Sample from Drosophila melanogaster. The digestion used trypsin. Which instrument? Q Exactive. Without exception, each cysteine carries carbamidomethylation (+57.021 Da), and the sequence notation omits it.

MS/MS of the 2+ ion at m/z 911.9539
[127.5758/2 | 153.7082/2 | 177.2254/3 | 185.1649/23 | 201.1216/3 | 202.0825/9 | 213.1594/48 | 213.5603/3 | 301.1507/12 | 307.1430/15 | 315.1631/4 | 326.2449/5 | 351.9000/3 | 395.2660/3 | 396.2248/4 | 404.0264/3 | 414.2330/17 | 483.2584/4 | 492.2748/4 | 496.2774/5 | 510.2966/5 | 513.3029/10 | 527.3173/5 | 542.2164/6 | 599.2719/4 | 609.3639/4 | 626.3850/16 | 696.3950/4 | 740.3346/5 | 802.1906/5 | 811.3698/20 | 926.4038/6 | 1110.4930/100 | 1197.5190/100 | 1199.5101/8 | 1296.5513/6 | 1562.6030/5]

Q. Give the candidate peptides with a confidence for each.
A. LVISNVSPSDAGNYVCK (prob. 99%)

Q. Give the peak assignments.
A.
307.1430 → y2
740.3346 → y6
811.3698 → y7
926.4038 → y8
1110.4930 → y10
1197.5190 → y11
213.1594 → b2
326.2449 → b3
527.3173 → b5
626.3850 → b6
395.2660 → b4-H2O
510.2966 → b5-NH3
609.3639 → b6-NH3
696.3950 → b7-NH3
185.1649 → a2
201.1216 → int. IS
202.0825 → int. SN
301.1507 → int. SNV
315.1631 → int. ISN
414.2330 → int. VISN
542.2164 → int. PSDAGN